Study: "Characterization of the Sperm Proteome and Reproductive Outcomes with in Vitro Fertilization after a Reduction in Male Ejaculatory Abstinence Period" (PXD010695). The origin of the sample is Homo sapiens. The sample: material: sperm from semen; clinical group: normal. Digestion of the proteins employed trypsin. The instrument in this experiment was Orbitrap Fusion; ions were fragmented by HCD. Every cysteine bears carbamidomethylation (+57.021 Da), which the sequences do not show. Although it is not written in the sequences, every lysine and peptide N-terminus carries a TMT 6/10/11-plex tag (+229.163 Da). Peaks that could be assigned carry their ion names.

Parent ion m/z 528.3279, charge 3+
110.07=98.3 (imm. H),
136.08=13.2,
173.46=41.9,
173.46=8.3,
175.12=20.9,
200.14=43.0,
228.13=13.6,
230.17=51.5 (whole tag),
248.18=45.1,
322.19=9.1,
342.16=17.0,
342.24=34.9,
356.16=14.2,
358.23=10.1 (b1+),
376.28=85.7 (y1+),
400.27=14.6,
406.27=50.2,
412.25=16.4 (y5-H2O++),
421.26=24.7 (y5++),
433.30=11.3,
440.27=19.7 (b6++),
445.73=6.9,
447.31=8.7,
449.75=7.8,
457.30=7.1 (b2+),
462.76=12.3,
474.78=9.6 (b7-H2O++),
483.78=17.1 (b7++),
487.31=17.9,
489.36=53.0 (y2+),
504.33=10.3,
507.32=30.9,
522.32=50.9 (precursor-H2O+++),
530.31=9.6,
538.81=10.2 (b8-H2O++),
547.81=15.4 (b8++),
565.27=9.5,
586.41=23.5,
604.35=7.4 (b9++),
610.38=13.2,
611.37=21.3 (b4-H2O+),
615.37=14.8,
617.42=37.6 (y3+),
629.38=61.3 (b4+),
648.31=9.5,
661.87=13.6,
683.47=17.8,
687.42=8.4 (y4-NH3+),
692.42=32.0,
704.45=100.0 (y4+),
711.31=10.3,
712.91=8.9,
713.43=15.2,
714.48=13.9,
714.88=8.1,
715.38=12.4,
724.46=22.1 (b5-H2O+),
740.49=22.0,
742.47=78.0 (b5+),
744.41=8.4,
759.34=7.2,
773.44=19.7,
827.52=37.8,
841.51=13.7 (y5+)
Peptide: QVATLHSQLK [0.99]
Bonds covered: 8 of 9; Taxon: Homo sapiens; Measured neutral mass: 1581.962 Da; Order not fixed by the main ion series: A3-T4